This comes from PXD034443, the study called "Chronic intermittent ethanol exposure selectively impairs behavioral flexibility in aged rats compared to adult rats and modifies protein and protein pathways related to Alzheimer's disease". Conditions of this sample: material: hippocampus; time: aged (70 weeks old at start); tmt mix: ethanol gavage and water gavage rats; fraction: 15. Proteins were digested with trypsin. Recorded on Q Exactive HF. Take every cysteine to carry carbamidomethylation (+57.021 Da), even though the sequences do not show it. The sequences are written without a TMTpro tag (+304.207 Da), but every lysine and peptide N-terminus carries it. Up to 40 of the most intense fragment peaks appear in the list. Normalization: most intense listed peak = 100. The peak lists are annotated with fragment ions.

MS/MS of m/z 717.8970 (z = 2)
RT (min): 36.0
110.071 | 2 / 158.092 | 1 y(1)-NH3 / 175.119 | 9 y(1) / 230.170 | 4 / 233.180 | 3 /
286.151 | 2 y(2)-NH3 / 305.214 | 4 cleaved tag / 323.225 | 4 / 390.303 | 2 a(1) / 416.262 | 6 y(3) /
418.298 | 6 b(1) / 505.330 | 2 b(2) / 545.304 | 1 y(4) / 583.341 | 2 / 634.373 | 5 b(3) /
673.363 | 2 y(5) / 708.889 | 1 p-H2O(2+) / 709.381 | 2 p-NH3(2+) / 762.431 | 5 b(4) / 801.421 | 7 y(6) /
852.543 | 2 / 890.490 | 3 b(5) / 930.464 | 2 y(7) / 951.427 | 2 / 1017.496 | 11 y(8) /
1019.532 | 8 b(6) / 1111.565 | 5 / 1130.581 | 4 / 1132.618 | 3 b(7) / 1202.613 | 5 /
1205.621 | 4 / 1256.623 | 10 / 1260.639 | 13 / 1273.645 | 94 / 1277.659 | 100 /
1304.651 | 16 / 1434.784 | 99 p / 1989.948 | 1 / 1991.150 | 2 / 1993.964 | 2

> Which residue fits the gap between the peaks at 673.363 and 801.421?
Observed difference: 128.058. Matching residue: glutamine (Q). Residue mass: 128.059.

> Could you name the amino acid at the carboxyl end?
Arginine, R.

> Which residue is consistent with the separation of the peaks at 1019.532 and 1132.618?
Taking the difference yields 113.086, in agreement with leucine or isoleucine (L/I), residue mass 113.084.

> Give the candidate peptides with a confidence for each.
LSEQQELQR
Confidence: 99%

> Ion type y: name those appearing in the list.
y1, y3, y4, y5, y6, y7 and y8.

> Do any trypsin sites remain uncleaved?
The peptide contains none.

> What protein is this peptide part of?
Spectrin repeat containing nuclear envelope protein 1 (Syne1, A0ABK0LEP2), residues 7929 to 7937; it is shared, with other genes numbering 1.

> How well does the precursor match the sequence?
From the calculated m/z, 717.8972, an error of -0.3 ppm follows.